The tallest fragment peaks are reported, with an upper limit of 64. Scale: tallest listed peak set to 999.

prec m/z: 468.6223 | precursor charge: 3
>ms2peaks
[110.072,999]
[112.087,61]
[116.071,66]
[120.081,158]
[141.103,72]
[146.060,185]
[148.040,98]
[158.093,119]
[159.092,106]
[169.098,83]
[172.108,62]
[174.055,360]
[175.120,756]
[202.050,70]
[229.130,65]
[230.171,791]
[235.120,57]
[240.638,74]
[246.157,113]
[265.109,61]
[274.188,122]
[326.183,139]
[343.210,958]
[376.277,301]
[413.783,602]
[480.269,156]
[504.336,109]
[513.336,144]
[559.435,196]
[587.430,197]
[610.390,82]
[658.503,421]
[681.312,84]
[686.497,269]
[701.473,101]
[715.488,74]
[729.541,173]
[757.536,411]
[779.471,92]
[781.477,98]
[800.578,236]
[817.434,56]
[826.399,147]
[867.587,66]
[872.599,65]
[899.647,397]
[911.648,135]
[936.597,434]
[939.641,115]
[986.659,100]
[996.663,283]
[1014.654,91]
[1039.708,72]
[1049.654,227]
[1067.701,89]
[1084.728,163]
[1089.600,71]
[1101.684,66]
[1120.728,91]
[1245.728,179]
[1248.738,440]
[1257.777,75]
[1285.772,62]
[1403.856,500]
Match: [+229.1629]-K[+229.1629]AGLWSQR [90%]
Modifications: a TMT 6/10/11-plex tag on the N-terminus and a TMT 6/10/11-plex tag on K1
Intensity explained: 24%
Protein match: E1A-binding protein p400 (EP400, Q96L91)
Neutral mass: 1402.845 Da
Stretches of unproven order: A2-G3, L4-W5
Fragment assignments:
imm R-17 112.087
y1-17 158.093
imm W 159.092
y1 175.120
whole tag 230.171
a1 559.435
b1 587.430
b3 715.488
y7 817.434
a5 986.659
b5 1014.654
b6 1101.684
prec 1403.856

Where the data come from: Sampled organism(s): Homo sapiens. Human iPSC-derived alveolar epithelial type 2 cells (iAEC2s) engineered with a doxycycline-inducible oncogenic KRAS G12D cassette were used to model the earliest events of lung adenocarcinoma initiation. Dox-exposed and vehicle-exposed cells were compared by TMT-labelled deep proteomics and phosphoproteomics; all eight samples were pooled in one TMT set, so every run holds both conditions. The sample: strain: iPSC line with NKX2-1 GFP and SFTPC tdTomato reporters; material: iPSC-derived alveolar epithelial type 2 cells; genotype: doxycycline-inducible KRAS G12D in AAVS1; extract: whole proteome; tmt mix: doxycycline vs vehicle. Peptides were generated by digestion with trypsin. These spectra were measured on Q Exactive HF-X. Fragment peaks have been charge-reduced to 1+ wherever their charge could be determined.